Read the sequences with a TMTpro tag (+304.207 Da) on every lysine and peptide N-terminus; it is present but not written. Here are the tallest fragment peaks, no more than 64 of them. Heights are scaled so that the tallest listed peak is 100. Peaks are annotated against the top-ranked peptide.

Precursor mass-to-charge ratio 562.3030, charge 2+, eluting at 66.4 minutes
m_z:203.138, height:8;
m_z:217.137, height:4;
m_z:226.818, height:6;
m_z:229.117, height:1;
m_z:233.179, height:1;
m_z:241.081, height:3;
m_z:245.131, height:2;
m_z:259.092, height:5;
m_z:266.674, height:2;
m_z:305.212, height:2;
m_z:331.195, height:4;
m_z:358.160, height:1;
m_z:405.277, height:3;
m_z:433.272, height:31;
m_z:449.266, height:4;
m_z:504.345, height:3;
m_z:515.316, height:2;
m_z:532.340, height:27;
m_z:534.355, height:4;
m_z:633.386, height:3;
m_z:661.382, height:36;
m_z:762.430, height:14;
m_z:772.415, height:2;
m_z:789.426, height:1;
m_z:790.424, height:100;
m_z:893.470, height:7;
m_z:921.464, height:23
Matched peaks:
203.138 y2
433.272 b1
532.340 b2
661.382 b3
790.424 b4
921.464 b5
515.316 b2-NH3
772.415 b4-H2O
405.277 a1
504.345 a2
633.386 a3
762.430 a4
893.470 a5
217.137 internal ML-CO
229.117 internal VE
241.081 internal EE-H2O
245.131 internal ML
259.092 internal EE
358.160 internal VEE
305.212 intact tag
ID: QVEEMLA 95%
Modifications: only the fixed ones; Formula: C42[13C]7H83N9[15N]2O16S; Calculated mass: 1122.5916 Da; Observed mass: 1122.591 Da

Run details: The digestion used trypsin. Spectrometer: Orbitrap Fusion Lumos.